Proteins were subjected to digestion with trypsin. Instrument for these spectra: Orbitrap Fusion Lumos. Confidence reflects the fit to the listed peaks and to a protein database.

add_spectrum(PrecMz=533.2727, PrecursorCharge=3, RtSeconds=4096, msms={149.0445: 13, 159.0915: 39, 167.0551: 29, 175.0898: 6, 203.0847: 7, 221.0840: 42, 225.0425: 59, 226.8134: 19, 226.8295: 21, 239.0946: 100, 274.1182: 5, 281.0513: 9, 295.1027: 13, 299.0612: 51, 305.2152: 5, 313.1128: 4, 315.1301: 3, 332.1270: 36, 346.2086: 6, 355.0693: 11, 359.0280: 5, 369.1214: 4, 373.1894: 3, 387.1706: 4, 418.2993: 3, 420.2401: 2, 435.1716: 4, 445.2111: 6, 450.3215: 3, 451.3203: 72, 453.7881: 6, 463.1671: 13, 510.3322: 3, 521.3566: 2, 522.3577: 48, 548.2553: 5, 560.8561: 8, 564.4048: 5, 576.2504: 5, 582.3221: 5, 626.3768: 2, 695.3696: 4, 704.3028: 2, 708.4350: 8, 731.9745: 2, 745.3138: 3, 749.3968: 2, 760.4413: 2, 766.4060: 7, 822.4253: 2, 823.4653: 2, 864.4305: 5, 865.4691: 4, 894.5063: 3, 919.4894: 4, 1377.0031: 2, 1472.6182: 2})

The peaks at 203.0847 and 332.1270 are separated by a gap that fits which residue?
The step is 129.0423; glutamate (E) has residue mass 129.0426 and matches it.

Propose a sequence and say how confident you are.
1) MAEMIQADWAK(tmtpro): 99%

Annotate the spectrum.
{"451.32": "y1", "522.36": "y2", "708.44": "y3", "823.47": "y4", "894.51": "y5", "203.08": "b2", "332.13": "b3", "463.17": "b4", "576.25": "b5", "704.30": "b6", "346.21": "y3-NH3^2", "175.09": "a2", "435.17": "a4", "548.26": "a5", "315.13": "int. QAD", "373.19": "int. MIQ", "445.21": "int. AEMI", "159.09": "immonium W", "305.22": "tag ion"}

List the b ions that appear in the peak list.
b2, b3, b4, b5 and b6.